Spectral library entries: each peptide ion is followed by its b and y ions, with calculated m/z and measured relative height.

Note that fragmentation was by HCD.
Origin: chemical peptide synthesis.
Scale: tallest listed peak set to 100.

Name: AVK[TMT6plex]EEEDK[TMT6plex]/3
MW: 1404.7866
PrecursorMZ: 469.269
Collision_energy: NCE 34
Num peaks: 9
171.113 18 b2+
264.689 11 b3++
376.276 48 y1+
491.303 51 y2+
528.371 31 b3+
618.348 100 y6++
620.345 57 y3+
657.413 9 b4+
749.388 14 y4+

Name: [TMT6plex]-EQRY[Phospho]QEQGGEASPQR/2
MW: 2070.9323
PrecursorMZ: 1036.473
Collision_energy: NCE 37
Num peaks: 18
175.119 100 y1+
359.213 57 b1+
400.230 78 y3+
487.271 38 b2+
558.299 99 y5+
643.372 16 b3+
687.342 15 y6+
744.363 35 y7+
757.827 23 b10++
793.346 24 b11++
801.385 36 y8+
929.444 50 y9+
949.418 38 b14++
1014.461 16 b5+
1143.503 28 b6+
1186.545 21 y11+
1271.562 17 b7+
1514.647 17 b10+

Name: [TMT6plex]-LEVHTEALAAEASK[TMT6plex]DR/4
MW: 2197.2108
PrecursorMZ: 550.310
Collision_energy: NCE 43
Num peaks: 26
175.119 38 y1+
290.146 2 y2+
324.206 1 y3++
343.254 17 b1+
354.716 28 b4++
367.722 2 y4++
403.240 15 y5++
405.240 14 b5++
467.761 3 y6++
469.761 13 b6++
472.297 100 b2+
503.280 9 y7++
505.279 12 b7++
538.799 17 y8++
561.821 2 b8++
571.365 59 b3+
595.341 10 y9++
630.859 12 y10++
695.380 7 y11++
708.424 4 b4+
734.436 2 y4+
745.904 5 y12++
805.473 4 y5+
934.516 2 y6+
1005.553 4 y7+
1076.590 4 y8+

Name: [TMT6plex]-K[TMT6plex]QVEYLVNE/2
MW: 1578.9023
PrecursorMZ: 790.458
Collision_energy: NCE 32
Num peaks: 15
148.060 1 y1+
262.103 11 y2+
361.172 2 y3+
472.302 51 b4++
553.834 94 b5++
587.428 4 b1+
610.376 100 b6++
659.910 38 b7++
715.487 3 b2+
716.932 15 b8++
814.555 3 b3+
943.598 8 b4+
1106.661 9 b5+
1219.745 6 b6+
1318.813 2 b7+

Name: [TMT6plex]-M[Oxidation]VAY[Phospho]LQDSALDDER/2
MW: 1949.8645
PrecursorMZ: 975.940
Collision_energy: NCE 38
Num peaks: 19
175.119 35 y1+
304.162 100 y2+
377.206 14 b1+
419.188 30 y3+
476.274 8 b2+
534.215 7 y4+
547.311 6 b3+
647.299 4 y5+
718.337 5 y6+
790.341 3 b4+
805.369 45 y7+
903.425 5 b5+
920.396 7 y8+
1031.483 3 b6+
1048.454 3 y9+
1146.510 3 b7+
1161.538 7 y10+
1404.568 3 y11+
1574.673 3 y13+

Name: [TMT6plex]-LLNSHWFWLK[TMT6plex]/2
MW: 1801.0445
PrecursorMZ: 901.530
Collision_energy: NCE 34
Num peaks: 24
343.254 45 b1+
376.276 100 y1+
397.740 4 b5++
456.338 34 b2+
489.360 48 y2+
490.779 6 b6++
564.314 13 b7++
570.381 34 b3+
657.413 34 b4+
673.864 4 y8++
675.439 58 y3+
713.895 8 b9++
730.406 11 y9++
794.472 63 b5+
822.508 73 y4+
980.552 36 b6+
1008.587 52 y5+
1127.620 30 b7+
1145.646 23 y6+
1232.678 14 y7+
1313.699 21 b8+
1346.721 18 y8+
1426.783 17 b9+
1459.805 13 y9+

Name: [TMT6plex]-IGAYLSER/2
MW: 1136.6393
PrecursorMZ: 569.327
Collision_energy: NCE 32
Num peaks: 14
175.119 100 y1+
304.162 5 y2+
343.254 38 b1+
391.194 4 y3+
400.276 9 b2+
471.313 24 b3+
504.278 5 y4+
634.376 62 b4+
667.341 9 y5+
738.378 7 y6+
747.460 50 b5+
795.400 81 y7+
834.492 31 b6+
963.535 49 b7+

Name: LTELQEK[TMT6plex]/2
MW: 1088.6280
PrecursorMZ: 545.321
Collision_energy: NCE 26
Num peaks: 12
215.139 22 b2+
344.182 41 b3+
373.734 10 y4++
376.276 66 y1+
438.255 15 y5++
457.266 13 b4+
488.779 8 y6++
505.318 100 y2+
585.324 10 b5+
633.377 97 y3+
746.461 41 y4+
875.504 25 y5+